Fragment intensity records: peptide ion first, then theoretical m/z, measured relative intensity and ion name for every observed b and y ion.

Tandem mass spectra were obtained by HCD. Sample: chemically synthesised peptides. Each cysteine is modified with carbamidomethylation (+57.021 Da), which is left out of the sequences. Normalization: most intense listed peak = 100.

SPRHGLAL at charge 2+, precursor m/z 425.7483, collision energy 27
(132.102,19) = y1+
(203.139,33) = y2+
(239.630,2) = b4++
(268.140,28) = b5++
(324.682,78) = b6++
(333.706,16) = y6++
(341.193,6) = b3+
(360.201,100) = b7++
(382.232,9) = y7++
(478.252,9) = b4+
(510.303,4) = y5+
(535.274,36) = b5+
(648.358,48) = b6+
(666.405,9) = y6+
(719.395,24) = b7+
(763.457,2) = y7+

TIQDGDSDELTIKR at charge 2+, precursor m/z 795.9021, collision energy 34
(175.119,64) = y1+
(215.139,35) = b2+
(303.214,22) = y2+
(416.298,20) = y3+
(481.269,6) = y8++
(517.346,31) = y4+
(567.293,6) = y10++
(630.430,25) = y5+
(688.836,16) = y12++
(759.472,49) = y6+
(874.499,23) = y7+
(961.531,72) = y8+
(1076.558,20) = y9+
(1133.580,81) = y10+
(1248.607,100) = y11+
(1376.665,42) = y12+

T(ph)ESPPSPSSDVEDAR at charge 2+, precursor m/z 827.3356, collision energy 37
(175.119,8) = y1+
(246.156,74) = y2+
(311.064,2) = b2+
(361.183,6) = y3+
(488.223,23) = y9++
(490.226,3) = y4+
(531.739,7) = y10++
(580.265,12) = y11++
(589.294,20) = y5+
(628.791,100) = y12++
(704.321,6) = y6+
(791.353,10) = y7+
(878.385,15) = y8+
(975.438,75) = y9+
(1062.470,30) = y10+
(1159.523,73) = y11+
(1256.575,14) = y12+

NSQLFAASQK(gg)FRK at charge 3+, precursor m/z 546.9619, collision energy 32
(147.113,8) = y1+
(202.082,19) = b2+
(303.214,8) = y2+
(330.141,15) = b3+
(443.225,10) = b4+
(450.282,11) = y3+
(454.259,14) = y6++
(489.778,36) = y7++
(525.296,64) = y8++
(598.830,100) = y9++
(655.372,86) = y10++
(692.420,19) = y4+
(719.402,18) = y11++
(762.918,13) = y12++
(820.479,12) = y5+
(907.511,40) = y6+
(978.548,28) = y7+
(1049.585,29) = y8+
(1196.653,18) = y9+